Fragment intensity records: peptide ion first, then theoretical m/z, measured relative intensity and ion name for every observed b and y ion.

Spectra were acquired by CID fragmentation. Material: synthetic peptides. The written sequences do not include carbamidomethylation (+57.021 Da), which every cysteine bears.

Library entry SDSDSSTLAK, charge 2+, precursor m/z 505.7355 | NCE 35
147.113, 29 [y1]
203.066, 301 [b2]
218.150, 83 [y2]
260.160, 6 [y5++]
290.098, 79 [b3]
331.234, 51 [y3]
361.190, 25 [y7++]
405.125, 196 [b4]
432.282, 97 [y4]
462.219, 46 [y9++]
492.157, 78 [b5]
519.314, 110 [y5]
579.189, 26 [b6]
606.346, 308 [y6]
680.237, 24 [b7]
721.373, 194 [y7]
793.321, 45 [b8]
808.405, 1000 [y8]
864.358, 98 [b9]
923.432, 18 [y9]

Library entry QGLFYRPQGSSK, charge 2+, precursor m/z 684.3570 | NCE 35
186.087, 4 [b2]
234.145, 127 [y2]
299.171, 468 [b3]
321.177, 156 [y3]
378.198, 327 [y4]
380.209, 29 [y7++]
383.206, 31 [b6++]
446.240, 58 [b4]
461.741, 9 [y8++]
495.761, 28 [b8++]
506.257, 89 [y5]
524.272, 17 [b9++]
591.817, 521 [y10++]
603.310, 839 [y6]
609.303, 115 [b5]
611.304, 1000 [b11++]
620.328, 694 [y11++]
759.411, 550 [y7]
765.404, 478 [b6]
862.457, 49 [b7]
922.474, 995 [y8]
990.516, 292 [b8]
1047.537, 123 [b9]
1069.542, 758 [y9]
1134.569, 238 [b10]
1182.627, 174 [y10]
1221.601, 208 [b11]
1239.648, 160 [y11]

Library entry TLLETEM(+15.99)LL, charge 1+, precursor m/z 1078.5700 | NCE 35
328.223, 3 [b3]
392.221, 35 [y3]
457.266, 35 [b4]
521.264, 32 [y4]
558.313, 43 [b5]
622.312, 111 [y5]
687.356, 199 [b6]
751.354, 75 [y6]
834.391, 328 [b7]
864.438, 202 [y7]
947.475, 1000 [b8]
977.522, 4 [y8]

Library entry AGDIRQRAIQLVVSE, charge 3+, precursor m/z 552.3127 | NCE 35
148.060, 1 [y1]
235.092, 220 [y2]
244.093, 2 [b3]
257.143, 1 [b5++]
321.172, 1 [b6++]
334.161, 82 [y3]
357.177, 1 [b4]
399.222, 1 [b7++]
433.229, 9 [y4]
491.283, 12 [b9++]
507.801, 6 [y9++]
513.278, 2 [b5]
546.313, 10 [y5]
555.312, 3 [b10++]
571.830, 1 [y10++]
611.854, 50 [b11++]
641.337, 1 [b6]
649.881, 1 [y11++]
661.389, 403 [b12++]
674.372, 3 [y6]
706.423, 6 [y12++]
710.923, 1000 [b13++]
754.439, 616 [b14++]
763.936, 1 [y13++]
787.456, 1 [y7]
792.447, 1 [y14++]
797.438, 1 [b7]
858.493, 1 [y8]
868.475, 1 [b8]
981.559, 1 [b9]
1222.702, 1 [b11]

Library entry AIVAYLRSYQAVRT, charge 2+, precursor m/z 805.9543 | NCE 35
276.167, 31 [y2]
284.197, 70 [b3]
355.234, 60 [b4]
375.235, 21 [y3]
394.245, 2 [b7++]
446.272, 56 [y4]
490.767, 42 [y8++]
518.297, 60 [b5]
519.293, 32 [b9++]
547.309, 22 [y9++]
574.331, 69 [y5]
583.322, 35 [b10++]
618.840, 42 [b11++]
628.841, 36 [y10++]
631.381, 38 [b6]
664.359, 45 [y11++]
668.375, 26 [b12++]
713.894, 67 [y12++]
737.394, 166 [y6]
746.425, 1000 [b13++]
770.436, 52 [y13++]
787.482, 218 [b7]
824.426, 301 [y7]
874.515, 53 [b8]
980.527, 12 [y8]
1037.578, 126 [b9]
1093.611, 12 [y9]
1165.636, 162 [b10]
1236.674, 187 [b11]
1256.675, 6 [y10]
1327.712, 4 [y11]
1335.742, 208 [b12]
1426.780, 3 [y12]

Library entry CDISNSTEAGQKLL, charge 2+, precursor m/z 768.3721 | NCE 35
245.186, 26 [y2]
276.065, 84 [b2]
373.281, 172 [y3]
389.149, 178 [b3]
430.248, 9 [y8++]
476.181, 68 [b4]
501.340, 35 [y4]
530.785, 12 [y10++]
558.361, 192 [y5]
574.301, 30 [y11++]
590.224, 53 [b5]
629.398, 318 [y6]
630.843, 107 [y12++]
646.283, 164 [b12++]
677.256, 134 [b6]
688.357, 28 [y13++]
702.825, 1000 [b13++]
778.304, 25 [b7]
859.488, 99 [y8]
907.346, 132 [b8]
946.520, 134 [y9]
978.383, 127 [b9]
1035.405, 46 [b10]
1060.563, 119 [y10]
1147.595, 376 [y11]
1163.463, 294 [b11]
1260.679, 92 [y12]
1291.558, 101 [b12]
1375.706, 1 [y13]

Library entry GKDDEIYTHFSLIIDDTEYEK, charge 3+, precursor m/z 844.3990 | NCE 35
273.114, 8 [b5++]
276.155, 36 [y2]
301.151, 28 [b3]
335.158, 22 [y5++]
411.187, 31 [b7++]
416.178, 67 [b4]
439.219, 75 [y3]
450.185, 41 [y7++]
530.241, 124 [b9++]
545.220, 65 [b5]
563.269, 28 [y9++]
568.261, 52 [y4]
603.775, 128 [b10++]
647.291, 205 [b11++]
658.304, 126 [b6]
663.327, 73 [y11++]
669.309, 154 [y5]
703.833, 547 [b12++]
736.861, 114 [y12++]
760.375, 1000 [b13++]
784.336, 222 [y6]
805.391, 117 [y13++]
816.917, 787 [b14++]
855.915, 36 [y14++]
874.430, 222 [b15++]
899.363, 488 [y7]
922.415, 83 [b8]
931.944, 110 [b16++]
982.468, 146 [b17++]
993.988, 170 [y16++]
1012.447, 741 [y8]
1046.989, 292 [b18++]
1058.510, 117 [y17++]
1059.474, 142 [b9]
1116.023, 58 [y18++]
1125.531, 369 [y9]
1128.521, 142 [b19++]
1206.543, 64 [b10]
1237.584, 23 [y20++]
1238.615, 126 [y10]
1293.575, 48 [b11]
1325.647, 229 [y11]
1406.659, 49 [b12]
1472.716, 57 [y12]
1519.743, 12 [b13]
1632.827, 4 [b14]

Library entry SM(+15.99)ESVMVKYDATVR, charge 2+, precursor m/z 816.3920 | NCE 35
235.075, 13 [b2]
274.187, 27 [y2]
364.117, 43 [b3]
375.235, 68 [y3]
426.732, 14 [y7++]
446.272, 620 [y4]
451.149, 37 [b4]
454.714, 16 [b8++]
476.267, 5 [y8++]
536.246, 18 [b9++]
550.218, 155 [b5]
561.299, 263 [y5]
591.321, 34 [y10++]
629.278, 24 [b11++]
634.837, 118 [y11++]
679.802, 8 [b12++]
681.258, 89 [b6]
699.358, 184 [y12++]
724.362, 1000 [y6]
729.336, 68 [b13++]
780.327, 247 [b7]
852.457, 950 [y7]
908.422, 45 [b8]
951.526, 644 [y8]
1071.485, 110 [b9]
1082.566, 400 [y9]
1181.635, 90 [y10]
1186.512, 561 [b10]
1257.549, 52 [b11]
1268.667, 50 [y11]
1358.597, 19 [b12]
1397.709, 29 [y12]
1457.665, 64 [b13]

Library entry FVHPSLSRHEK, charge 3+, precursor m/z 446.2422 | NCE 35
138.581, 4 [y2++]
147.113, 17 [y1]
207.111, 1 [y3++]
241.132, 2 [b4++]
247.144, 148 [b2]
276.155, 14 [y2]
284.648, 1 [b5++]
285.161, 1 [y4++]
328.677, 5 [y5++]
341.190, 3 [b6++]
384.203, 267 [b3]
385.219, 76 [y6++]
413.214, 41 [y3]
428.735, 65 [y7++]
462.756, 6 [b8++]
477.262, 659 [y8++]
531.286, 56 [b9++]
545.791, 1000 [y9++]
568.288, 5 [b5]
569.315, 5 [y4]
595.807, 193 [b10++]
656.347, 10 [y5]
681.372, 2 [b6]
768.404, 1 [b7]
769.432, 9 [y6]
856.464, 52 [y7]
924.505, 2 [b8]
953.516, 18 [y8]
1061.564, 1 [b9]